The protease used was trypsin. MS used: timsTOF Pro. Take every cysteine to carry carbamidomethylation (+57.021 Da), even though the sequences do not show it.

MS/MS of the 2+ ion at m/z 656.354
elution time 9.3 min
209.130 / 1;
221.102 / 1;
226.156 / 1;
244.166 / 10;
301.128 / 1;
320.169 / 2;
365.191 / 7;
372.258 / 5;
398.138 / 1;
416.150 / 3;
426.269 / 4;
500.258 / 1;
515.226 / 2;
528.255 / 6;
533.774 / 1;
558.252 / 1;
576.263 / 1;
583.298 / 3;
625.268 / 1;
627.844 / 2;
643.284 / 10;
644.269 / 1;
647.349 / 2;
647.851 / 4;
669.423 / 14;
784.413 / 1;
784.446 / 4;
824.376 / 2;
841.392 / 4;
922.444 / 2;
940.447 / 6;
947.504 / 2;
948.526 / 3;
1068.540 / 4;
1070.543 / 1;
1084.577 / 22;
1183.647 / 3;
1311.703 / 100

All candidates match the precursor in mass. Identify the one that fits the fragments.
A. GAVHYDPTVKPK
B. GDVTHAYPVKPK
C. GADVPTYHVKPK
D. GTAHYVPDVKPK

Result: A, GAVHYDPTVKPK. The matched b and y ions number 15 for A, 7 for B, 8 for C and 7 for D.

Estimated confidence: 0.99
Annotated peaks: 244.166: y2+, 301.128: internal-HY, 365.191: b4+, 372.258: y3+, 426.269: internal-PTVK, 500.258: a5+, 528.255: b5+, 533.774: y9-H2O++, 583.298: b11++, 625.268: b6-H2O+, 627.844: y11++, 643.284: b6+, 647.349: precursor-H2O++, 647.851: precursor-NH3++, 669.423: y6+, 784.446: y7+, 841.392: b8+, 922.444: b9-H2O+, 940.447: b9+, 947.504: y8+, 1068.540: b10+, 1084.577: y9+, 1183.647: y10+, 1311.703: precursor+